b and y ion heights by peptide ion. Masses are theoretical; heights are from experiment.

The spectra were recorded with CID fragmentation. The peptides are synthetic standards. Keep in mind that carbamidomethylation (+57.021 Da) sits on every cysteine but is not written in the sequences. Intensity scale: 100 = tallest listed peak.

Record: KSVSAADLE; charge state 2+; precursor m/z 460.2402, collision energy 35
148.06 36 y1+
216.13 3 b2+
315.20 1 b3+
330.17 3 b7++
386.71 33 b8++
402.23 3 b4+
518.25 3 y5+
704.35 1 y7+
772.42 100 b8+
791.38 1 y8+

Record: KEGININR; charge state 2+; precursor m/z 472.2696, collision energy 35
175.12 12 y1+
258.14 9 b2+
289.16 7 y2+
315.17 2 b3+
343.70 2 y6++
385.21 2 b7++
402.25 8 y3+
408.22 3 y7++
428.25 5 b4+
516.29 32 y4+
542.29 2 b5+
629.37 8 y5+
655.38 4 b6+
686.39 100 y6+
769.42 6 b7+
815.44 98 y7+

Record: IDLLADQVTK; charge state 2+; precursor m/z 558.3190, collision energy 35
229.12 13 b2+
248.16 5 y2+
342.20 38 b3+
347.23 4 y3+
444.26 14 y8++
455.29 26 b4+
475.29 7 y4+
526.32 17 b5+
590.31 34 y5+
641.35 5 b6+
661.35 100 y6+
769.41 3 b7+
774.44 43 y7+
868.48 10 b8+
887.52 40 y8+
969.53 10 b9+
1002.55 6 y9+

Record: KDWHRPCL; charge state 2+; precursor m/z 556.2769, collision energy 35
244.13 15 b2+
284.14 2 b4++
292.13 13 y2+
341.68 16 y5++
389.19 46 y3+
410.71 2 b6++
430.21 8 b3+
434.72 45 y6++
490.73 43 b7++
492.23 70 y7++
545.29 49 y4+
567.27 16 b4+
682.35 76 y5+
723.37 47 b5+
820.42 5 b6+
868.42 100 y6+
980.45 2 b7+
983.45 66 y7+

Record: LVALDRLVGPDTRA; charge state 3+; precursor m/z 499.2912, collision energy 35
213.16 14 b2+
280.15 5 y5++
284.20 3 b3+
308.66 8 y6++
347.20 3 y3+
358.19 2 y7++
391.25 4 b7++
397.28 1 b4+
440.78 13 b8++
462.23 3 y4+
469.30 11 b9++
492.78 9 y9++
512.31 3 b5+
550.30 11 y10++
559.28 4 y5+
575.33 2 b11++
606.84 15 y11++
616.30 16 y6+
625.86 2 b12++
642.36 100 y12++
668.41 1 b6+
691.89 7 y13++
715.37 1 y7+
781.49 4 b7+
880.56 3 b8+
937.58 3 b9+

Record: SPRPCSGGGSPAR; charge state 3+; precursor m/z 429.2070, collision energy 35
172.11 14 y3++
175.12 11 y1+
185.09 6 b2+
215.62 6 y4++
244.13 3 y5++
246.16 8 y2+
272.65 6 y6++
299.64 22 b5++
301.16 14 y7++
341.19 31 b3+
343.21 100 y3+
344.67 25 y8++
371.67 31 b7++
400.18 58 b8++
424.69 11 y9++
428.69 3 b9++
472.21 39 b10++
473.21 31 y10++
487.26 42 y5+
544.28 50 y6+
551.26 22 y11++
556.25 8 b12++
598.28 14 b5+
599.79 22 y12++
601.31 39 y7+
685.31 11 b6+
688.34 14 y8+
742.33 11 b7+

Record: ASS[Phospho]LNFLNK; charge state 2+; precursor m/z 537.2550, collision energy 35
159.08 6 b2+
261.16 42 y2+
326.07 8 b3+
374.24 40 y3+
439.16 3 b4+
458.22 8 y7++
501.74 26 y8++
521.31 63 y4+
553.20 13 b5+
635.35 100 y5+
700.27 8 b6+
748.44 24 y6+
813.35 9 b7+
915.43 37 y7+
927.40 7 b8+
1002.47 2 y8+

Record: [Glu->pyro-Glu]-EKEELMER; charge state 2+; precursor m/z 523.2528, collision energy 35
175.12 9 y1+
240.13 10 b2+
304.16 7 y2+
339.17 2 y5++
369.18 5 b3+
403.69 1 y6++
435.20 22 y3+
436.20 91 b7++
467.74 1 y7++
498.22 6 b4+
548.29 19 y4+
611.30 100 b5+
677.33 13 y5+
742.34 3 b6+
806.37 16 y6+
871.39 2 b7+

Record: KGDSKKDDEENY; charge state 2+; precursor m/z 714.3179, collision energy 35
296.12 6 y2+
301.15 7 b3+
502.24 5 b9++
516.28 12 b5+
554.21 8 y4+
564.25 3 y9++
566.76 24 b10++
621.76 2 y10++
623.78 100 b11++
644.37 13 b6+
650.27 29 y11++
669.24 2 y5+
759.40 10 b7+
784.26 2 y6+
874.43 24 b8+
912.36 13 y7+
1003.47 15 b9+
1127.49 21 y9+
1132.51 22 b10+
1242.51 2 y10+
1299.53 7 y11+

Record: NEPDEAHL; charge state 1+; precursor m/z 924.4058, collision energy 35
269.16 2 y2+
340.20 5 y3+
341.15 3 b3+
469.24 8 y4+
585.22 4 b5+
656.25 9 b6+
681.32 100 y6+
793.31 54 b7+
810.36 3 y7+

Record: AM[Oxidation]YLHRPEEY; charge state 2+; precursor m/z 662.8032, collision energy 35
219.08 9 b2+
311.12 5 y2+
382.14 34 b3+
394.70 1 b6++
415.69 9 y6++
440.17 1 y3+
472.24 7 y7++
495.23 10 b4+
507.74 21 b8++
537.22 57 y4+
553.77 33 y8++
572.27 78 b9++
627.28 14 y9++
632.29 37 b5+
693.32 82 y5+
788.39 62 b6+
830.38 100 y6+
943.46 32 y7+
1014.48 6 b8+
1106.53 35 y8+
1143.53 2 b9+